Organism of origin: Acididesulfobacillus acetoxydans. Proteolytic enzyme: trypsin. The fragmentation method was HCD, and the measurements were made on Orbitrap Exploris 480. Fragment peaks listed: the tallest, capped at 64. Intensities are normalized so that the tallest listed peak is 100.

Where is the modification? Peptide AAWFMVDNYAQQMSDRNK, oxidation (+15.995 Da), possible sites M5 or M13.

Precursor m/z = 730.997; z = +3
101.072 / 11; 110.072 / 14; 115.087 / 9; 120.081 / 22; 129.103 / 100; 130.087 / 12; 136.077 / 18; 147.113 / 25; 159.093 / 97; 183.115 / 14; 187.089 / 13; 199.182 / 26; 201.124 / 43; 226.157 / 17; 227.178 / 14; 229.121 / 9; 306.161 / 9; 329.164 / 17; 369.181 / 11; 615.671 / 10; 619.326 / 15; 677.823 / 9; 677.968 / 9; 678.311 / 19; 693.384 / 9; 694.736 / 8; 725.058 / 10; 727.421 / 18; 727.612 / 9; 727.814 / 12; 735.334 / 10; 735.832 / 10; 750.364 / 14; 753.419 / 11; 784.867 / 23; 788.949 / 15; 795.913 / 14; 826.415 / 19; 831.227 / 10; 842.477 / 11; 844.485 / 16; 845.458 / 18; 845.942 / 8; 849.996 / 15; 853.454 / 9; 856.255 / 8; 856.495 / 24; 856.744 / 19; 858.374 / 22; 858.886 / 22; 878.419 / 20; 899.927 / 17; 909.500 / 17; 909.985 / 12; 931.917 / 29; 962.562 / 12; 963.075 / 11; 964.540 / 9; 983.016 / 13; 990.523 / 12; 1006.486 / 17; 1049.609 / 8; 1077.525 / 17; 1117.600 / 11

The site is M5, that is, AAWFM(+15.99)VDNYAQQMSDRNK. Agreement with y_13^2 at 784.867, y_7 at 878.419 and y_8 at 1006.486 is found for M5 but not for M13.

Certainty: secure
Ions assigned: {"Imm-Q": 101.072, "a_2": 115.087, "Imm-F": 120.081, "y_1-H2O": 129.103, "y_1-NH3": 130.087, "Imm-Y": 136.077, "y_1": 147.113, "Imm-W": 159.093, "b_3": 329.164, "y_5": 619.326, "y_11^2": 677.823, "y_12^2": 735.334, "y_12^2 M+1": 735.832, "y_6": 750.364, "y_13^2": 784.867, "y_14^2": 858.374, "y_7": 878.419, "y_15-CH4SO^2": 899.927, "y_15^2": 931.917, "y_8": 1006.486, "y_9": 1077.525}